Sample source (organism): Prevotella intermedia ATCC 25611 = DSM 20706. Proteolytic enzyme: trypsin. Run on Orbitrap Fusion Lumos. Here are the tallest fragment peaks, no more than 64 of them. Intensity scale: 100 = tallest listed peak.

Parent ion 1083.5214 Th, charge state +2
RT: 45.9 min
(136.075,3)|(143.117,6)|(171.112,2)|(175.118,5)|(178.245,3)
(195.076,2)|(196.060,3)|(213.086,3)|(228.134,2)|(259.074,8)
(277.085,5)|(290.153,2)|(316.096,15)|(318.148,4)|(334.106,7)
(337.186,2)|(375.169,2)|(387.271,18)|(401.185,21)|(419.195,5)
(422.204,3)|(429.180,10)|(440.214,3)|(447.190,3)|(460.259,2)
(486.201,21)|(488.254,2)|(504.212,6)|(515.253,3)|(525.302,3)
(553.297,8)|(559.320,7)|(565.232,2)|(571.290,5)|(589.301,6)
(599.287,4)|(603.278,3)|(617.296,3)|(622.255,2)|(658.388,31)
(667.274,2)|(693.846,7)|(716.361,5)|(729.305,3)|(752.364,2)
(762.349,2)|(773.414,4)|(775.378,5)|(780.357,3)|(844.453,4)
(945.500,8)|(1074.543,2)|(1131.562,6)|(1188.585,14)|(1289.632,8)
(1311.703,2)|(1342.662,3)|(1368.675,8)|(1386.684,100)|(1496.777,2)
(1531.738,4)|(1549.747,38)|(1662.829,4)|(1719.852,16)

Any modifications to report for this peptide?
Yes, specifically oxidation on M2.

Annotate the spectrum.
y1 +R at 175.118 | y3 +LV at 387.271 | y5 +GD at 559.320 | y6 +V at 658.388 | y7 +D at 773.414 | y8 +A at 844.453 | y9 +T at 945.500 | y10 +E at 1074.543 | y11 +G at 1131.562 | y12 +G at 1188.585 | y13 +T at 1289.632 | y14 +P at 1386.684 | y14++ at 693.846 | y15 +Y at 1549.747 | y15++ at 775.378 | y16 +I at 1662.829 | y17 +G at 1719.852 | b2 +EM[Oxidation] at 277.085 | b3 +G at 334.106 | b4 +I at 447.190 | b5 +G at 504.212 | b6 +I at 617.296 | b7 +Y at 780.357 | y14-H2O at 1368.675 | y15-H2O at 1531.738 | b2-CH4SO at 213.086 | b2-H2O at 259.074 | b3-H2O at 316.096 | b4-H2O at 429.180 | b5-CH4SO at 440.214 | b5-H2O at 486.201 | b6-CH4SO at 553.297 | b6-H2O at 599.287 | b7-CH4SO at 716.361 | b7-H2O at 762.349 | a4 at 419.195 | a6 at 589.301 | a7 at 752.364 | internal-GI-CO at 143.117 | internal-GI at 171.112 | internal-GIG at 228.134 | internal-M[Oxidation]GI at 318.148 | internal-M[Oxidation]GIG at 375.169 | imm Y at 136.075

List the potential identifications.
EM[Oxidation]GIGIYPTGGETADVGDLVR - confident

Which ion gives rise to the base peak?
You are looking at y14 at m/z 1386.684, which corresponds to the last 14 residues (PTGGETADVGDLVR), charge 1+.